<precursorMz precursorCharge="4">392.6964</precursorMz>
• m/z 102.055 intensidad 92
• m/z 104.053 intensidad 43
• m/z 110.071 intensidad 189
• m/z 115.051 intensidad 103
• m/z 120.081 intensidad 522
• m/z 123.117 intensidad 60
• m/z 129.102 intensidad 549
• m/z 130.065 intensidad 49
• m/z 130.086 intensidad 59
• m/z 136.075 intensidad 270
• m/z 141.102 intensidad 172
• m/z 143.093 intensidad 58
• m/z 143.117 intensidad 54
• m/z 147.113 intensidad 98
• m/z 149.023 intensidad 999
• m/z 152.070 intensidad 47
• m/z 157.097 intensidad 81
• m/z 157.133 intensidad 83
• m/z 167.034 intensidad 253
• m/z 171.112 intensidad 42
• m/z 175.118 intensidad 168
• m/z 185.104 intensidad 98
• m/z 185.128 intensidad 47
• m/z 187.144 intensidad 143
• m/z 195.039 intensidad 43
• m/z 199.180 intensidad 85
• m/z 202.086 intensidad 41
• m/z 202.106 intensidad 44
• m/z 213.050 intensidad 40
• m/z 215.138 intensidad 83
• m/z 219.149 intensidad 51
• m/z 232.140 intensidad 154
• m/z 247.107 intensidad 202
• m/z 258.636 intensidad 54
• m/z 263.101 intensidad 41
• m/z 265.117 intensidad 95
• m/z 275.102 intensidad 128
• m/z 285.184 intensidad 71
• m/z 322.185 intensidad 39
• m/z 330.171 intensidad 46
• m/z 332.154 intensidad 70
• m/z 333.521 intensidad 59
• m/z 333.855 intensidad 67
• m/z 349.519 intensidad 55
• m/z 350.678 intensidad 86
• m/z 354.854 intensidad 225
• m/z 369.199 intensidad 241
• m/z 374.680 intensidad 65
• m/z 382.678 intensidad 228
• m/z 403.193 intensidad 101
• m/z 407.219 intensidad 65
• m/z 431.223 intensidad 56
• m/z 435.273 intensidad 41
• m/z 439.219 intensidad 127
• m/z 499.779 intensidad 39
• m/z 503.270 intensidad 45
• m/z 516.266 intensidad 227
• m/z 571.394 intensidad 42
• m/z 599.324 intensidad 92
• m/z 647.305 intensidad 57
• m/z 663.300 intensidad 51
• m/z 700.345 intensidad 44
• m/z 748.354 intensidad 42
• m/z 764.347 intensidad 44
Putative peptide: EYGVK[+114.0429]LTM[+15.9949]FHGR [very strong, 99%]
Modifications: a diglycine remnant of ubiquitin on K5 and oxidation on M8
Elemental formula: C69H106N20O20S
Calculated mass: 1566.7613 Da
Error: -3.1 ppm
Bond coverage: 7 of 11
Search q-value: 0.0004
Fragment annotation: 120.081 is imm(F); 136.075 is imm(Y); 369.199 is y3; 382.678 is y6++; 516.266 is y4; 110.071 is imm(H); 175.118 is y1; 232.140 is y2; 275.102 is b2-H2O; 439.219 is y7++; 185.104 is y3++; 265.117 is a2; 102.055 is a1; 350.678 is y6-CH4SO++; 332.154 is y5++; 407.219 is y7-CH4SO++; 258.636 is y4++; 663.300 is y5; 764.347 is y6; 700.345 is y6-CH4SO; 104.053 is imm(M)

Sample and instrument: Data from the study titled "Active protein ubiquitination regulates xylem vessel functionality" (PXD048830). In terms of species, the sample is from Arabidopsis thaliana. The sample: material: seedling; treatment: dexamethasone (DEX); dose: 10 uM; time: 6 h; medium: Murashige and Skoog medium; extract: ubiquitin remnant (K-ε-GG) peptide immunoprecipitation. Peptides were generated by digestion with trypsin. Fragmentation: HCD; instrument: Q Exactive Plus.